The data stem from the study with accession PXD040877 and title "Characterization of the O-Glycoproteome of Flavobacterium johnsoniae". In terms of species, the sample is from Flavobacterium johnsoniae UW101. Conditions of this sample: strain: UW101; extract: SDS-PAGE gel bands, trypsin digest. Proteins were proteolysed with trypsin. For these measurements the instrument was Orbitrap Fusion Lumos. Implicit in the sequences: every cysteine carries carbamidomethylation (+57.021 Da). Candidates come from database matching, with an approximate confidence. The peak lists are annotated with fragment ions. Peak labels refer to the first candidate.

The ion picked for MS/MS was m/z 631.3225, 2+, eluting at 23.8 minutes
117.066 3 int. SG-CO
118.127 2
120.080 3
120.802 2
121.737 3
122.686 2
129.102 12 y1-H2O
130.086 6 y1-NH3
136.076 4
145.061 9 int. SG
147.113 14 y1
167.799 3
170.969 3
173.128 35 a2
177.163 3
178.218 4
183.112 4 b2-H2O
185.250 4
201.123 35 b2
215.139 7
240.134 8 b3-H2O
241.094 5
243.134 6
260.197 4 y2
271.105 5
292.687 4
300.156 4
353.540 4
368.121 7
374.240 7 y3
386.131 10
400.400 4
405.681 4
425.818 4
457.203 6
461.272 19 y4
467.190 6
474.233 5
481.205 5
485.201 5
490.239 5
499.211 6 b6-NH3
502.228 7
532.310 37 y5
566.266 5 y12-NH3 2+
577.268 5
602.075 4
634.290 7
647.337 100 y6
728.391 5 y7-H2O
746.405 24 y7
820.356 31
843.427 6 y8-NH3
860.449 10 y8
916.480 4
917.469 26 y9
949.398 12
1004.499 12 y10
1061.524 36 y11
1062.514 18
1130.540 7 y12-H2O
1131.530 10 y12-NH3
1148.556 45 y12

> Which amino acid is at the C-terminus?
Lysine, K.

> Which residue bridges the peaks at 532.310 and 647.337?
The gap equals 115.027 and corresponds to asparagine (N) with deamidation, which has a residue mass of 115.027.

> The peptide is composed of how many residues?
Number of residues: 13.

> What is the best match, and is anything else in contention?
ISGSGNVN[+0.9840]ASNLK (confidence 0.99)

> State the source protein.
Putative auto-transporter adhesin head GIN domain-containing protein (Fjoh_2749, A5FGA3), residues 174 to 186.